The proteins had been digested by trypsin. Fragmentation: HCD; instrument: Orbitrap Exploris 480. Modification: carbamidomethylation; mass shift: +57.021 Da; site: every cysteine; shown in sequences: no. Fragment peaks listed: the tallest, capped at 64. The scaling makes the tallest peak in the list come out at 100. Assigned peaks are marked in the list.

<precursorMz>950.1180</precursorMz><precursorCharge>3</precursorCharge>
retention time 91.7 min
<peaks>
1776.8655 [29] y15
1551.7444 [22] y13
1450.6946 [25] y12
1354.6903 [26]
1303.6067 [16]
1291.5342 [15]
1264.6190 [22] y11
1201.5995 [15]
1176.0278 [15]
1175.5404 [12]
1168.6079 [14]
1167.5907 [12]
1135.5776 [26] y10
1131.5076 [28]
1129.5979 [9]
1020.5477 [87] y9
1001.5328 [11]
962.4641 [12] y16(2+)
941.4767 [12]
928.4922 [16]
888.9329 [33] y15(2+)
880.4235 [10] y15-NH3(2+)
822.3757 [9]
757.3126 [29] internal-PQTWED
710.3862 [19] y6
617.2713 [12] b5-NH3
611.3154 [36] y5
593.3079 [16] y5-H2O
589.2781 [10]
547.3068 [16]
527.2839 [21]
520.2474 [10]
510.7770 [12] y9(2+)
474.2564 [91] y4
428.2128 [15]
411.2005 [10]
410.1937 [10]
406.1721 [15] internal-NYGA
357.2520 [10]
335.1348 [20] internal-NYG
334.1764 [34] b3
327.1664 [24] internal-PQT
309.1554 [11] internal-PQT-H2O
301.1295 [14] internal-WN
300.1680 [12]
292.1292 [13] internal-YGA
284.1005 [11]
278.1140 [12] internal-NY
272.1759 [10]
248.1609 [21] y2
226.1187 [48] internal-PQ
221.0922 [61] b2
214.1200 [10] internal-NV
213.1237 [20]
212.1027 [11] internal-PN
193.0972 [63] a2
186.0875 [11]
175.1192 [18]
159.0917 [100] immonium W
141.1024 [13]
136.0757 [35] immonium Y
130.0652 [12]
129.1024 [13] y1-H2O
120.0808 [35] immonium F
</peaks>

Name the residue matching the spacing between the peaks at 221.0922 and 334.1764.
The observed gap, 113.0842, agrees with the residue mass of leucine or isoleucine (L/I), 113.0841.

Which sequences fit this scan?
GYLWNYGAFPQTWEDPNVVHPETK
Estimated confidence: 99%
Runners-up: none

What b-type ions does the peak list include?
b2 and b3.